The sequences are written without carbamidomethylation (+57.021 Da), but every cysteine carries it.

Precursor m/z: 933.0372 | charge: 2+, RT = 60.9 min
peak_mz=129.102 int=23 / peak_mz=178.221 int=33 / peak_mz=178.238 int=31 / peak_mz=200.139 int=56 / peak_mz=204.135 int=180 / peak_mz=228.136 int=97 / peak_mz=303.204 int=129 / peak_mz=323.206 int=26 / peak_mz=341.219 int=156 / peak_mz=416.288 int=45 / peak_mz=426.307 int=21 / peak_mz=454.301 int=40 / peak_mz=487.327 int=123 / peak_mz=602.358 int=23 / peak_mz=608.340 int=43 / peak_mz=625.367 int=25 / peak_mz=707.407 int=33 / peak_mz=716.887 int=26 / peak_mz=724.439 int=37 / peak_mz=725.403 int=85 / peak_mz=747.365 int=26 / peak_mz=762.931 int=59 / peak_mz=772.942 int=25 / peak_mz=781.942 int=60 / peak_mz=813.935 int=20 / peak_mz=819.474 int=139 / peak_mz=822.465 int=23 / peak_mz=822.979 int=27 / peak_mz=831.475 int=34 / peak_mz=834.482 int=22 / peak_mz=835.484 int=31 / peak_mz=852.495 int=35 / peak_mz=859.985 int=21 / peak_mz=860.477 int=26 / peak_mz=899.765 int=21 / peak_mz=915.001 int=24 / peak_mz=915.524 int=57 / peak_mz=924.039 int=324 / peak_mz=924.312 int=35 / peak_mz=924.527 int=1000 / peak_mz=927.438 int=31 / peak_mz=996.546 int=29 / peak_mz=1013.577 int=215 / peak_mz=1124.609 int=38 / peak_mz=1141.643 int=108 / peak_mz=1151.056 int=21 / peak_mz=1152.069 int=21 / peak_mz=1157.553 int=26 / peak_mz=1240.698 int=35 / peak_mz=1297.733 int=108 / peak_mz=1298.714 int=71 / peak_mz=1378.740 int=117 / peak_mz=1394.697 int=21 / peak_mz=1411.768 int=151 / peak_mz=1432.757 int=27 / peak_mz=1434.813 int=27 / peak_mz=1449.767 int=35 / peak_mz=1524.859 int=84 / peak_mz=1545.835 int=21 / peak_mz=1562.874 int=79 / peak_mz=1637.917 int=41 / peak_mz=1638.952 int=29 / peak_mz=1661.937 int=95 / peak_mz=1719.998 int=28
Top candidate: QVLLNGVQPSRADALVGK, probability 99%
PTMs: none
Cleavages seen: 13 of 17
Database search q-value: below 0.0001
From protein: Complement C3 (C3, Q2UVX4)
Position in protein: 304-321
Taxon: Bos taurus
Measured neutral mass: 1864.060 Da
Residues the ladder does not order: Q1-V2, P9-A12
Assignments: [(204.135, "y2"), (303.204, "y3"), (416.288, "y4"), (487.327, "y5"), (602.358, "y6"), (1013.577, "y10"), (1141.643, "y11"), (1240.698, "y12"), (1297.733, "y13"), (1411.768, "y14"), (1524.859, "y15"), (762.931, "y15 2+"), (819.474, "y16 2+"), (228.136, "b2"), (341.219, "b3"), (454.301, "b4"), (625.367, "b6"), (724.439, "b7"), (852.495, "b8"), (1378.740, "b13"), (725.403, "b14 2+"), (1562.874, "b15"), (781.942, "b15 2+"), (1661.937, "b16"), (831.475, "b16 2+"), (859.985, "b17 2+"), (129.102, "y1-H2O"), (996.546, "y10-NH3"), (1124.609, "y11-NH3"), (1719.998, "y17-NH3"), (323.206, "b3-H2O"), (608.340, "b6-NH3"), (707.407, "b7-NH3"), (834.482, "b8-H2O"), (1432.757, "b14-NH3"), (716.887, "b14-NH3 2+"), (1545.835, "b15-NH3"), (772.942, "b15-H2O 2+"), (822.465, "b16-H2O 2+"), (200.139, "a2"), (426.307, "a4"), (924.039, "precursor-H2O 2+"), (924.527, "precursor-NH3 2+")]

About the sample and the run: This one is from Mus musculus. Digested with trypsin. The instrument was Orbitrap Fusion Lumos, and the fragmentation method was HCD.